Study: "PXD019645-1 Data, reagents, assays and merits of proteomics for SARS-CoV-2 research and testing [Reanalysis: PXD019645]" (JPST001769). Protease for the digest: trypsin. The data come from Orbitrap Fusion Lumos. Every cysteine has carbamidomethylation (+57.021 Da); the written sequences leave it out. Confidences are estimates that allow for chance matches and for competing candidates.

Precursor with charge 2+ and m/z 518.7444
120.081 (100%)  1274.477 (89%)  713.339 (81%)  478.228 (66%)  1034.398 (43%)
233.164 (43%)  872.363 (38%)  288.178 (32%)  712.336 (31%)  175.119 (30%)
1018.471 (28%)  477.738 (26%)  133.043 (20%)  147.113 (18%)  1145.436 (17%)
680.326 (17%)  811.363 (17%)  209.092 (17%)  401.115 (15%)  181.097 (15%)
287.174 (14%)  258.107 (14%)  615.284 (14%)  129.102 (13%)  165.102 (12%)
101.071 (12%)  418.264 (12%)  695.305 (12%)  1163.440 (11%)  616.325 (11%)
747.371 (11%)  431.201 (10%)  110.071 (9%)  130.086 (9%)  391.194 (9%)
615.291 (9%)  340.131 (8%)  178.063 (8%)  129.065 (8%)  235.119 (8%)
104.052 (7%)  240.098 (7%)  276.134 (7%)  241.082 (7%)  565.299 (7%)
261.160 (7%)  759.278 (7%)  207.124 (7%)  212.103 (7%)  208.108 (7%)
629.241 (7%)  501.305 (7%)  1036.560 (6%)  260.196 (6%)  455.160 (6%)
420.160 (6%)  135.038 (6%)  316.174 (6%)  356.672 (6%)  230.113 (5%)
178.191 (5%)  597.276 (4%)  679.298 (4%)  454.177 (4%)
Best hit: QPMDM(+15.99)GTIK
Est. probability: 99%
Modifications: oxidation on M5; Elemental formula: C42H73N11O15S2; Theoretical neutral mass: 1035.4729 Da; Precursor mass error: +1.3 ppm; Precursor neutral mass: 1035.474 Da; Order not fixed by the main ion series: Q1-P2, G6-T7
Matched peaks: 147.113 -> y1; 260.196 -> y2; 418.264 -> y4; 565.299 -> y5; 680.326 -> y6; 811.363 -> y7; 129.102 -> y1-H2O; 130.086 -> y1-NH3; 501.305 -> y5-CH4SO; 616.325 -> y6-CH4SO; 747.371 -> y7-CH4SO; 208.108 -> b2-H2O; 209.092 -> b2-NH3; 340.131 -> b3-NH3; 454.177 -> b4-H2O; 455.160 -> b4-NH3; 759.278 -> b7-H2O; 872.363 -> b8-H2O; 101.071 -> a1; 104.052 -> M immonium